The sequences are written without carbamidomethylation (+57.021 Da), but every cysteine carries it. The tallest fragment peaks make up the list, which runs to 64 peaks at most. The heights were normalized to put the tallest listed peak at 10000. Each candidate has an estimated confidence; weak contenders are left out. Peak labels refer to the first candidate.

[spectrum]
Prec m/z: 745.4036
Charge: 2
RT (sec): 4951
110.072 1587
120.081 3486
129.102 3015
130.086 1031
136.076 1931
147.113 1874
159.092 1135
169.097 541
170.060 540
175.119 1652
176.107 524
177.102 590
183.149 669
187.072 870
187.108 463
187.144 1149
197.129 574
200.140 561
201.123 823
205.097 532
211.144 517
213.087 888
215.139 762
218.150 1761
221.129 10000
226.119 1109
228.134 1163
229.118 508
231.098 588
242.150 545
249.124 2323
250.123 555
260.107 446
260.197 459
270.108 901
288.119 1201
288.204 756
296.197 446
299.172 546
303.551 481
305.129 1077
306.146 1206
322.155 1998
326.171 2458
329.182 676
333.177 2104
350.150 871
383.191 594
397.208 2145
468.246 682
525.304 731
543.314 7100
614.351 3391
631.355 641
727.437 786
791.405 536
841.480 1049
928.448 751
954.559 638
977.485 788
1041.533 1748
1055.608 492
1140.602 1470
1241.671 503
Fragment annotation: 147.113 is y1 +K, 218.150 is y2 +A, 333.177 is y3 +D, 543.314 is y5 +PI, 614.351 is y6 +A, 727.437 is y7 +I, 841.480 is y8 +N, 954.559 is y9 +L, 1055.608 is y10 +T, 1241.671 is y12 +GE, 249.124 is b2 +TF, 306.146 is b3 +G, 129.102 is y1-H2O, 130.086 is y1-NH3, 200.140 is y2-H2O, 201.123 is y2-NH3, 525.304 is y5-H2O, 1140.602 is b11-NH3, 221.129 is a2, 169.097 is int AP, 177.102 is int FG-CO, 183.149 is int PI-CO, 187.072 is int GE, 187.144 is int TL-CO, 197.129 is int TL-H2O, 205.097 is int FG, 211.144 is int PI, 213.087 is int ET-H2O, 215.139 is int TL, 228.134 is int LN, 229.118 is int ID, 231.098 is int ET, 270.108 is int GET-H2O, 288.119 is int GET, 299.172 is int NIA, 326.171 is int PID, 329.182 is int TLN, 397.208 is int APID, 120.081 is immonium F
First choice: TFGETLNIAPIDAK, 90%
Share of listed intensity explained: 73%
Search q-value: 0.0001
From protein: Uncharacterized hydrolase SAV2581 (SAV2581, Q99R57)
Protein positions: 162-175
Protein's organism: Staphylococcus aureus
Neutral mass: 1488.793 Da

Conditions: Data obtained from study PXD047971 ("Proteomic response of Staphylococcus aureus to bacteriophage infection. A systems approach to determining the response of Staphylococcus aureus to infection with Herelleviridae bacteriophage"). Sample species: Staphylococcus aureus. Sample conditions: strain: SA191REV (sequence type 239); material: cells; medium: LB. Proteins were proteolysed with trypsin. The spectra were recorded on Q Exactive HF.